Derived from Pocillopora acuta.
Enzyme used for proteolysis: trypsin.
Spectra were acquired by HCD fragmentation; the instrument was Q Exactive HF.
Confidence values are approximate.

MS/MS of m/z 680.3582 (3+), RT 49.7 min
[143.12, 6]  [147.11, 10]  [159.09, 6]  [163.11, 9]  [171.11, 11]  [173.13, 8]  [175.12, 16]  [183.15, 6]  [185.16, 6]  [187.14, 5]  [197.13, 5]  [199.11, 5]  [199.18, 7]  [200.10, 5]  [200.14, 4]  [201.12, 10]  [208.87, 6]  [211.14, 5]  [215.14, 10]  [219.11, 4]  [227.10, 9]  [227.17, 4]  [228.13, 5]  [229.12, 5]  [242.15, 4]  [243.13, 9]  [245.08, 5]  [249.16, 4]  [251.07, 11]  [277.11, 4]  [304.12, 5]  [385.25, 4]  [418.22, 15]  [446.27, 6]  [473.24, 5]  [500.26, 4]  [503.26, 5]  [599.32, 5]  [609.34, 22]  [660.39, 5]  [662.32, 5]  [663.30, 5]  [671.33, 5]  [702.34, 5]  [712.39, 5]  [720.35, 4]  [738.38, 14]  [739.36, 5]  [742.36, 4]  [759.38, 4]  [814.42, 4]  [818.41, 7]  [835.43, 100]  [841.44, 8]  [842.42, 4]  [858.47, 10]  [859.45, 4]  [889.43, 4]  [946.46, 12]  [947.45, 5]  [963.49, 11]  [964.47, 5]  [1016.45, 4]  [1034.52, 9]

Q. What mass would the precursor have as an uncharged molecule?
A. By the relation M = (m/z − 1.00728) × 3, M is 2038.053 Da.

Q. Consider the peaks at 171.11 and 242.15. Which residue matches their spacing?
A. Subtraction gives 71.04, which matches the residue mass of alanine (A) (71.04).

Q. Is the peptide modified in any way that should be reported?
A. No.

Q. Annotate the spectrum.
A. 143.12 -> a2; 171.11 -> b2; 175.12 -> y1; 199.11 -> PE-CO internal; 199.18 -> LL-CO internal; 200.10 -> AQ internal; 215.14 -> LE-CO internal; 219.11 -> FA internal; 227.10 -> PE internal; 227.17 -> LL internal; 242.15 -> b3; 243.13 -> LE internal; 418.22 -> y7++; 446.27 -> y4; 473.24 -> y8-H2O++; 503.26 -> b5; 599.32 -> b6-NH3; 609.34 -> y5; 738.38 -> y6; 818.41 -> y7-NH3; 835.43 -> y7; 841.44 -> b8-NH3; 858.47 -> b8; 946.46 -> y8-NH3; 963.49 -> y8; 1034.52 -> y9

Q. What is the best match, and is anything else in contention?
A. VAANFLLEFAQPEYSALR [secure, 99%]

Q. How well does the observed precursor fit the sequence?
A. theoretical_mz=680.3581; error=+0.2 ppm.

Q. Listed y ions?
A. y1, y4, y5, y6, y7, y8 and y9.